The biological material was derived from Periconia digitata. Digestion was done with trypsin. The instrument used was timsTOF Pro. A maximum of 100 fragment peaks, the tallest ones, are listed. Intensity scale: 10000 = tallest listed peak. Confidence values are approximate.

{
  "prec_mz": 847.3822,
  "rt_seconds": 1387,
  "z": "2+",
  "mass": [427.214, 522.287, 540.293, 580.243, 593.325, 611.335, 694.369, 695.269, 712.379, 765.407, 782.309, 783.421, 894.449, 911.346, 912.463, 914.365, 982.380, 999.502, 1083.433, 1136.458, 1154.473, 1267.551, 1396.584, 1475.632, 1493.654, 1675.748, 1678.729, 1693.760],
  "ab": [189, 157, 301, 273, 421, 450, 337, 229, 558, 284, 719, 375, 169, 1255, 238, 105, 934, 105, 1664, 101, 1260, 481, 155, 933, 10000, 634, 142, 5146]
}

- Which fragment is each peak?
  1493.654 is y14 | 1693.760 is parent | 1083.433 is y10 | 1154.473 is y11 | 911.346 is y8 | 982.380 is y9 | 1475.632 is y14-H2O | 782.309 is y7 | 712.379 is b7 | 1267.551 is y12 | 611.335 is b6 | 593.325 is b6-H2O | 783.421 is b8 | 694.369 is b7-H2O | 540.293 is b5 | 765.407 is b8-H2O | 580.243 is y5 | 912.463 is b9 | 695.269 is y6 | 427.214 is b4 | 894.449 is b9-H2O | 522.287 is b5-H2O | 1396.584 is y13 | 999.502 is b10 | 1136.458 is y11-H2O

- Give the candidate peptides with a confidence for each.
  SLPELATAESDC(cam)SSAR
ID confidence: 99%

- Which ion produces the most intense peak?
  The ion y14 accounts for m/z 1493.654: the last 14 residues (PELATAESDCSSAR), charge 1+.

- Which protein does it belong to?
  Peptidyl-prolyl cis-trans isomerase (PDIGIT_LOCUS10497, A0A9W4XQX0), residues 121 to 136.

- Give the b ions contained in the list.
  b4, b5, b6, b7, b8, b9 and b10.

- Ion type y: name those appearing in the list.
  y5, y6, y7, y8, y9, y10, y11, y12, y13 and y14.